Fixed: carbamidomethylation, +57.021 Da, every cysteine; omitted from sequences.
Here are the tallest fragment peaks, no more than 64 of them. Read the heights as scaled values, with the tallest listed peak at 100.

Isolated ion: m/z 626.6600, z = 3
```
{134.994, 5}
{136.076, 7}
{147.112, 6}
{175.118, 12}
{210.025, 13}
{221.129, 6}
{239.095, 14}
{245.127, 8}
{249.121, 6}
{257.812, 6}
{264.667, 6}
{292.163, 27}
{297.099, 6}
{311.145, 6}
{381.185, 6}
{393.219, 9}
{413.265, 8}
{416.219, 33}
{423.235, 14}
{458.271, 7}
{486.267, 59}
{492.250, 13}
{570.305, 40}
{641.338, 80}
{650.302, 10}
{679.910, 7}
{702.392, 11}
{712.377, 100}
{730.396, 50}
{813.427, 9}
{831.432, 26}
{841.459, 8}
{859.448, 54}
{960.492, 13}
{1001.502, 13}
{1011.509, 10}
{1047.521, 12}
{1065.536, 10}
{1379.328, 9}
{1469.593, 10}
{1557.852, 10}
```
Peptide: DRTIPFTSTFAAFFTR
Estimated probability: 99%
Error: +5.8 ppm
Share of listed intensity explained: 77%
Bond coverage: 11 of 15
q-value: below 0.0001
Stretches of unproven order: D1-I4, F14-T15
Peak labels: 175.118 -> y1+; 423.235 -> y3+; 570.305 -> y4+; 641.338 -> y5+; 712.377 -> y6+; 859.448 -> y7+; 960.492 -> y8+; 1047.521 -> y9+; 486.267 -> b4+; 292.163 -> b5++; 730.396 -> b6+; 831.432 -> b7+; 416.219 -> b7++; 813.427 -> b7-H2O+; 1001.502 -> b9-H2O+; 458.271 -> a4+; 702.392 -> a6+; 221.129 -> int FT-CO; 245.127 -> int PF; 249.121 -> int FT

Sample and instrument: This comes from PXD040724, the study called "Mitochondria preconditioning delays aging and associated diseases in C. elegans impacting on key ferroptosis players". The sample comes from Caenorhabditis elegans. Experimental condition: material: whole worms; extract: tryptic digest of worm lysate. Cleavage enzyme: trypsin. The spectra were recorded on Q Exactive.